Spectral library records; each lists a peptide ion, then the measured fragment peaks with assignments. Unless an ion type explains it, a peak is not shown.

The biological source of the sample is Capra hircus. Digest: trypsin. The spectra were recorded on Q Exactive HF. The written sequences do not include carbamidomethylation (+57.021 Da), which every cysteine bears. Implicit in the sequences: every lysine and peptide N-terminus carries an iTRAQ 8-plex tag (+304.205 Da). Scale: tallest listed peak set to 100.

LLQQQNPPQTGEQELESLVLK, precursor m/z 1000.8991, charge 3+
-----
101.0713, 11 immonium Q
201.1230, 8 internal SL
240.0992, 15 internal EQ-H2O
258.1092, 14 internal EQ
305.2095, 21 cleaved tag
323.1728, 10 internal PPQ
390.2979, 15 a1
418.2930, 78 b1
424.2205, 10 internal PPQT
451.3155, 60 y1
531.3790, 50 b2
564.3982, 51 y2
610.2795, 15 internal PPQTGE
659.4340, 37 b3
663.4715, 27 y3
787.5017, 31 b4
863.5877, 18 y5
915.5583, 33 b5
992.6212, 11 y6
1012.5657, 16 b6-NH3
1029.5952, 100 b6
1105.7131, 9 y7
1126.6522, 11 b7
-----
Confidence: 99%